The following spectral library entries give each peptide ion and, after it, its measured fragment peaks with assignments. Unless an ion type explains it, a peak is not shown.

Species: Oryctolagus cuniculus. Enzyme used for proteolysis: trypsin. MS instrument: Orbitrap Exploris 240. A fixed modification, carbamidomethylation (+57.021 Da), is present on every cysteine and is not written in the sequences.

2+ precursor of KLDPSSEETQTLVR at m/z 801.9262
175.119;183 y1
339.204;94 b3-H2O
340.187;50 b3-NH3
357.214;301 b3
623.819;73 y11²⁺
717.432;92 y6
846.470;102 y7
975.511;78 y8
1062.544;137 y9
1149.575;125 y10
1246.630;999 y11
1361.656;265 y12
1474.747;96 y13
How sure: high

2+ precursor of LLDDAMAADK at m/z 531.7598
129.102;999 y1-H2O
130.086;313 y1-NH3
147.113;510 y1
199.181;690 a2
227.175;142 b2
262.138;124 y2
333.178;183 y3
404.215;196 y4
721.321;126 y7
836.344;388 y8
949.425;140 y9
How sure: very high

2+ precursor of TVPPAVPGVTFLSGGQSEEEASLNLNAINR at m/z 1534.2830
155.082;28 int(PG)
169.097;50 int(PA)
173.129;66 a2
175.119;75 y1
195.113;45 int(PP)
201.123;66 b2
254.149;50 int(VPG)
266.150;346 int(PPA)
268.165;78 int(PAV)
289.161;82 y2
355.198;29 int(PGVT)
365.218;999 int(VPPA)
402.243;44 y3
448.256;91 b5-H2O
466.267;108 b5
473.283;132 y4
502.269;62 int(PGVTF)
521.312;54 int(PAVPGV)
537.340;89 a6
547.324;147 b6-H2O
565.334;196 b6
587.330;100 y5
615.351;61 int(PGVTFL)
700.410;62 y6
701.404;44 b8-H2O
719.407;54 b8
814.455;101 y7
927.542;52 y8
1014.574;108 y9
1066.587;30 b11
1085.611;97 y10
1214.648;66 y11
1243.621;72 y24-NH3²⁺
1252.128;170 y24²⁺
1343.698;58 y12
1425.233;52 y28-H2O²⁺
1425.724;141 y28-NH3²⁺
1434.234;812 y28²⁺
1472.742;33 y13
1559.767;95 y14
1744.855;41 y16
1801.875;98 y17
1888.913;147 y18
2002.021;44 y19
2250.097;48 y21
2503.225;124 y24
How sure: very high